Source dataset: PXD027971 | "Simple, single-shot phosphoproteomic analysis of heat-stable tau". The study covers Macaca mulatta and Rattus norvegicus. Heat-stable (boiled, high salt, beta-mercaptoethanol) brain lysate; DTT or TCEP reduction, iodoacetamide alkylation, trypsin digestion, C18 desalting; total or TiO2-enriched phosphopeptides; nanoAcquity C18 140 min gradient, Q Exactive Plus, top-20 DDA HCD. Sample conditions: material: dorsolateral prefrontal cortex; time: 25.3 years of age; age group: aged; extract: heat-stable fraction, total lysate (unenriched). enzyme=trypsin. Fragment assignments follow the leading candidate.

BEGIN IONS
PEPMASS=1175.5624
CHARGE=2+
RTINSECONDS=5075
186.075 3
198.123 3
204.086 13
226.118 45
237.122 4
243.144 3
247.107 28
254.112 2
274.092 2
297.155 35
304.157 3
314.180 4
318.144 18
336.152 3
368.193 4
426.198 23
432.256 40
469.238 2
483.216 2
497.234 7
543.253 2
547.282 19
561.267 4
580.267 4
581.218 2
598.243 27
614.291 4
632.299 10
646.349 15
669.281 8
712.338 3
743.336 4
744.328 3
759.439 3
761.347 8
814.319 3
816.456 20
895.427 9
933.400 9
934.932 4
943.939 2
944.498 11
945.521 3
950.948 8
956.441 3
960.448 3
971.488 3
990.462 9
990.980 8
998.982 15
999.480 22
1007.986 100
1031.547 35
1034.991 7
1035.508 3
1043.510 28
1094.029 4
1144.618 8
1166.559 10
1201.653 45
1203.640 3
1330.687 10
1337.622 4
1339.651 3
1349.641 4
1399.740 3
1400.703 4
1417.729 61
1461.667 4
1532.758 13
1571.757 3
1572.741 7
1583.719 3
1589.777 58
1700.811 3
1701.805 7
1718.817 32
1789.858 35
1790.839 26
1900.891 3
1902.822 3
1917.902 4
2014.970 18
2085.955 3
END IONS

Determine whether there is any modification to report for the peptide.
Modifications to report: none.

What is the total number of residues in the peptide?
22 residues in total.

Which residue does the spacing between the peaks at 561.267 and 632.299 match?
Observed difference: 71.032. Matching residue: alanine (A). Residue mass: 71.037.

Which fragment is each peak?
y3: 432.256
y4: 547.282
y5: 646.349
y6: 759.439
y7: 816.456
y9: 1031.547
y10: 1144.618
y11: 1201.653
y12: 1330.687
y13: 1417.729
y14: 1532.758
y15: 1589.777
y16: 1718.817
y17: 1789.858
y17++: 895.427
y18: 1917.902
y19: 2014.970
y19++: 1007.986
y20++: 1043.510
y21++: 1094.029
b3: 336.152
b5: 561.267
b6: 632.299
b7: 761.347
b9: 933.400
y13-NH3: 1400.703
y15-H2O: 1571.757
y15-NH3: 1572.741
y16-H2O: 1700.811
y16-NH3: 1701.805
y18-NH3++: 950.948
y19-H2O++: 998.982
y19-NH3++: 999.480
y20-NH3++: 1034.991
b2-H2O: 247.107
b3-H2O: 318.144
b5-H2O: 543.253
b6-H2O: 614.291
b7-H2O: 743.336
b7-NH3: 744.328
a2: 237.122
prec-H2O++: 1166.559
PQ-CO internal: 198.123
PQ internal: 226.118
APQ internal: 297.155
APQA internal: 368.193
PQAE internal: 426.198
PQAEG internal: 483.216
PQAEGD internal: 598.243

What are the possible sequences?
YTAPQAEGDSEGLSQGLVDREK 0.99

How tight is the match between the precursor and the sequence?
theoretical_mz=1175.5615; error=+0.8 ppm.

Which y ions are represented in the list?
y3, y4, y5, y6, y7, y9, y10, y11, y12, y13, y14, y15, y16, y17, y18, y19, y20 and y21.